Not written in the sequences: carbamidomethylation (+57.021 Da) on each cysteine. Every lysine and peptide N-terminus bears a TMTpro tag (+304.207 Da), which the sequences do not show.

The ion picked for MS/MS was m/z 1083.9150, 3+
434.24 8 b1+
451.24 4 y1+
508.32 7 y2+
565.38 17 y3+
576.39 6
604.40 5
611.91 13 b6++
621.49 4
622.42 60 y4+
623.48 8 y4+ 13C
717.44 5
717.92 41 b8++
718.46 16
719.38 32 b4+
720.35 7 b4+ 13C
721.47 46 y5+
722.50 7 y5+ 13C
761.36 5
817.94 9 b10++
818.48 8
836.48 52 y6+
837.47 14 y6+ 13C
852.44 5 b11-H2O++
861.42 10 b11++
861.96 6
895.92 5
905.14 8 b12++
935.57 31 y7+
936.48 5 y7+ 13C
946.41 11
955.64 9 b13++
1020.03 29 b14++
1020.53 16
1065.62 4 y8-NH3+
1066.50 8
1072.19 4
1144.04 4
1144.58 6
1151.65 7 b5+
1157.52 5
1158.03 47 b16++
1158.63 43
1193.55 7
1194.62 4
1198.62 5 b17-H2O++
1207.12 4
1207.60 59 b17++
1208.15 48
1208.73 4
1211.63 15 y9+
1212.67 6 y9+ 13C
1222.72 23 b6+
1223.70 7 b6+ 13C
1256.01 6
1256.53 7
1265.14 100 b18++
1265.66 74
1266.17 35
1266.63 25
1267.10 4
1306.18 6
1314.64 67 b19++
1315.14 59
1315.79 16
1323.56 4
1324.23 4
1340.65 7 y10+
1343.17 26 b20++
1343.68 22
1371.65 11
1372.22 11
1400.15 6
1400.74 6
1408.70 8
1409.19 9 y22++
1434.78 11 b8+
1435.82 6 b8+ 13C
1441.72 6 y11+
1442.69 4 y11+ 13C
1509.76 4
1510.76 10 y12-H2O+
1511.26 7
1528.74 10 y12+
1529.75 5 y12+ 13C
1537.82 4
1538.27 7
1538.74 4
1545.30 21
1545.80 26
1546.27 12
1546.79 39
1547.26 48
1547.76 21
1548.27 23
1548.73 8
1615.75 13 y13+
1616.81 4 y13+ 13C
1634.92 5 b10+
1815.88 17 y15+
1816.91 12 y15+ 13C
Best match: EGLDKAPDSLSSTEEFVDVGGGK (prob. 99%)
Chemical formula: C123[13C]21H232N28[15N]6O49
Calculated mass: 3248.7234 Da
Intensity explained: 55%
Bonds covered: 17 of 22
Protein match: SD-repeat containing protein B domain-containing protein (KY5_0206c, A0A291Q152)
Position in protein: 131-153
Species: Streptomyces formicae
Measured neutral mass: 3248.723 Da
Order not fixed by the main ion series: G2-D4, P7-D8, S9-L10, E15-F16

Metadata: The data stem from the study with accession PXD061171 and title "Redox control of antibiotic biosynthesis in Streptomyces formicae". Sample from Streptomyces formicae. The sample: material: whole-cell biomass; medium: SFM agar; time: 5 days growth. The peptides result from digestion with trypsin. Spectra from Orbitrap Eclipse, fragmentation method CID. MS2 resolution: low (0.5 m/z tolerance).